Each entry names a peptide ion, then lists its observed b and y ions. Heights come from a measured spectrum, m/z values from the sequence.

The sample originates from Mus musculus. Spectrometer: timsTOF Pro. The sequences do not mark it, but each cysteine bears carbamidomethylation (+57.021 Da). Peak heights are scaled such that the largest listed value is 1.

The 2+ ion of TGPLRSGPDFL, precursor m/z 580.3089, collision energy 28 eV
369.213 : 0.02 b4
394.197 : 0.08 y3
491.250 : 0.26 y4
525.314 : 0.51 b5
548.271 : 0.18 y5
612.346 : 0.22 b6
635.304 : 0.23 y6
669.368 : 0.30 b7
766.421 : 0.06 b8
791.405 : 0.31 y7
881.448 : 1.00 b9
904.489 : 0.14 y8
1001.541 : 0.22 y9
1028.516 : 0.33 b10
1058.563 : 0.09 y10

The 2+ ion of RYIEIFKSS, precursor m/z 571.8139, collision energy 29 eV
321.177 : 0.57 y3
433.256 : 0.74 b3
468.245 : 0.33 y4
562.298 : 1.00 b4
581.329 : 0.65 y5
675.382 : 0.60 b5
710.372 : 0.42 y6
822.451 : 0.82 b6
823.456 : 0.90 y7
950.546 : 0.35 b7

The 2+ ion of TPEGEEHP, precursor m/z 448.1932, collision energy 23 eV
328.150 : 0.63 b3
382.172 : 0.61 y3
511.215 : 0.43 y4
514.214 : 0.54 b5
568.236 : 0.94 y5
643.257 : 0.62 b6
697.279 : 1.00 y6
780.316 : 0.59 b7
794.332 : 0.71 y7

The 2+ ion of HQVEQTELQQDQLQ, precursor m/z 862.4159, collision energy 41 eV
365.193 : 0.64 b3
388.219 : 0.25 y3
494.236 : 0.39 b4
503.246 : 0.28 y4
622.294 : 0.88 b5
631.305 : 0.63 y5
723.342 : 0.23 b6
759.363 : 0.53 y6
852.385 : 1.00 b7
872.447 : 0.34 y7
965.469 : 0.49 b8
1001.490 : 0.20 y8
1093.527 : 0.38 b9

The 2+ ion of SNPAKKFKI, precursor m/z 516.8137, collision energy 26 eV
370.172 : 0.41 b4
407.265 : 0.26 y3
498.267 : 0.28 b5
535.360 : 0.43 y4
626.362 : 0.46 b6
663.455 : 0.29 y5
734.492 : 0.23 y6
773.430 : 0.76 b7
831.545 : 1.00 y7
901.525 : 0.13 b8

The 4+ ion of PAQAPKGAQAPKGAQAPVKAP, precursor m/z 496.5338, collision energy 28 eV
297.156 : 0.19 b3
315.203 : 0.95 y3
368.193 : 0.69 b4
414.271 : 0.77 y4
425.233 : 0.69 b9++
460.751 : 0.93 b10++
465.246 : 0.31 b5
511.324 : 0.29 y5
582.361 : 0.20 y6
593.341 : 0.61 b6
601.836 : 0.81 b13++
637.354 : 0.71 b14++
650.362 : 0.44 b7
667.383 : 0.81 y14++
695.894 : 0.74 y15++
701.383 : 0.49 b15++
721.399 : 0.42 b8
736.902 : 0.71 b16++
785.428 : 0.30 b17++
808.468 : 0.24 y17++
834.963 : 0.88 b18++
838.478 : 1.00 y9
849.458 : 0.55 b9
920.495 : 0.31 b10
1063.626 : 0.26 y11

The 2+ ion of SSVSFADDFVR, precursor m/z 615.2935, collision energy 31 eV
361.172 : 0.24 b4
421.256 : 0.17 y3
508.240 : 0.16 b5
536.283 : 0.27 y4
579.277 : 0.10 b6
651.310 : 0.43 y5
694.304 : 0.10 b7
722.347 : 0.58 y6
809.331 : 0.09 b8
869.415 : 0.68 y7
956.400 : 0.14 b9
956.447 : 1.00 y8
1055.468 : 0.07 b10
1055.516 : 0.18 y9

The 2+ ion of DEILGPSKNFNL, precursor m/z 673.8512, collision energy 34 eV
358.161 : 0.50 b3
393.213 : 0.12 y3
528.266 : 0.38 b5
635.351 : 0.63 y5
722.383 : 0.78 y6
819.436 : 0.59 y7
876.457 : 0.59 y8
954.489 : 0.27 b9
989.541 : 0.62 y9
1101.557 : 1.00 b10
1102.625 : 0.68 y10

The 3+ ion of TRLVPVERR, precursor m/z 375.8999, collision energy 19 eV
328.696 : 0.45 y5++
331.220 : 0.20 y2
371.240 : 0.54 b3
378.230 : 0.37 y6++
434.772 : 1.00 y7++
460.263 : 0.31 y3
470.309 : 0.66 b4
476.290 : 0.59 b8++
559.331 : 0.48 y4
567.361 : 0.38 b5
656.384 : 0.15 y5
666.430 : 0.38 b6
755.452 : 0.27 y6
795.472 : 0.11 b7
868.536 : 0.16 y7